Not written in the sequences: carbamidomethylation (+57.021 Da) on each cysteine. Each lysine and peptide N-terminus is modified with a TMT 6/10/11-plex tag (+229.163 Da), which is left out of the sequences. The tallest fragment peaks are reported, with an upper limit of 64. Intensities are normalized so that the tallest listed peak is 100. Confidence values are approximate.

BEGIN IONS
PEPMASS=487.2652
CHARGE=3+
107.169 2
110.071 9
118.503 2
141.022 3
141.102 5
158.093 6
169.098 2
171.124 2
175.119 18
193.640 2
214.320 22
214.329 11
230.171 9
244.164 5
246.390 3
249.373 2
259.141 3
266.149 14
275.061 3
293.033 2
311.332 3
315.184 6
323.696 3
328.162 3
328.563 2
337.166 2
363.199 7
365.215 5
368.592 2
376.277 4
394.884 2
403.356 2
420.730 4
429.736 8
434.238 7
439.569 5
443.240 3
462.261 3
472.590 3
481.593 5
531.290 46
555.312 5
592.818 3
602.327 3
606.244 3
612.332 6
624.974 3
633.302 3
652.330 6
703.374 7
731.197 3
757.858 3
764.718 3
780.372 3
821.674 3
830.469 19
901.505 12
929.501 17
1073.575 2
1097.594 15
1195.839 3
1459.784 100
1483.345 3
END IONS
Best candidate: REGGQTAPASTR (near certain, 99%)
Molecular formula: C56[13C]4H103N20[15N]O21; Calculated mass: 1458.7742 Da; Intensity explained: 64%; Backbone bonds with an ion: 9 of 11; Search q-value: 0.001; Observed mass: 1458.774 Da; Order not fixed by the main ion series: E2-G4
Peak identities:
- y1-NH3, 158.093
- y1, 175.119
- b1++, 193.640
- tag ion, 230.171
- y2-NH3, 259.141
- y5++, 266.149
- b4++, 315.184
- y3, 363.199
- b6-H2O++, 420.730
- b6++, 429.736
- y4, 434.238
- p-NH3+++, 481.593
- y5, 531.290
- b3-NH3, 555.312
- b10++, 592.818
- y6, 602.327
- b4-NH3, 612.332
- y7, 703.374
- a7, 901.505
- b7, 929.501
- b9, 1097.594
- p, 1459.784

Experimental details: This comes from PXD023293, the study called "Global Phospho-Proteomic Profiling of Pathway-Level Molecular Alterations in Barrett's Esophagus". Organism(s): Homo sapiens. The sample was digested using trypsin. Acquisition instrument: Q Exactive HF-X. Fragment peaks have been charge-reduced to 1+ wherever their charge could be determined.